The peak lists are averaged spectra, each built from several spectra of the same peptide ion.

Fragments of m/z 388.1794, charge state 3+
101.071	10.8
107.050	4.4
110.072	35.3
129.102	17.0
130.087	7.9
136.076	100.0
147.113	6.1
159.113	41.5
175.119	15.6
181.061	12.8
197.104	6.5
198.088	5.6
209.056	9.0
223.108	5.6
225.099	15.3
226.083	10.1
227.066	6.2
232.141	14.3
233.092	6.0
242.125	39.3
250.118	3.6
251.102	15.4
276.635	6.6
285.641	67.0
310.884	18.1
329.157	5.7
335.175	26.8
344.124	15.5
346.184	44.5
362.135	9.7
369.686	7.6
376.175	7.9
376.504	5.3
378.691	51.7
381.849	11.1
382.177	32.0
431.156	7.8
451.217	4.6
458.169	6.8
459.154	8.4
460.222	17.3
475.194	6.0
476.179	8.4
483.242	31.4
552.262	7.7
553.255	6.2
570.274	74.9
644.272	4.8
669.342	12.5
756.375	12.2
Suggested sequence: QN(+0.98)YSVSHNGR
ID confidence: firm
Mods: deamidation on N2; Chemical formula: C47H71N17O18; Intensity explained: 76%; Bonds covered: 8 of 9
Peak annotations: 101.071: a1, 110.072: immonium H, 136.076: immonium Y, 175.119: y1, 197.104: internal-SH-CO, 223.108: internal-YS-CO, 225.099: internal-SH, 226.083: b2-H2O, 227.066: b2-NH3, 232.141: y2, 233.092: internal-YS-H2O, 242.125: y4(2+), 251.102: internal-YS, 276.635: y5-H2O(2+), 285.641: y5(2+), 329.157: y3-NH3, 335.175: y6(2+), 346.184: y3, 369.686: y7-H2O(2+), 378.691: y7(2+), 382.177: prec-H2O(3+), 451.217: y8-H2O(2+), 460.222: y8(2+), 476.179: b4-H2O, 483.242: y4, 552.262: y5-H2O, 570.274: y5, 669.342: y6, 756.375: y7

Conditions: Sample from Escherichia coli. MS/MS fragmentation: HCD.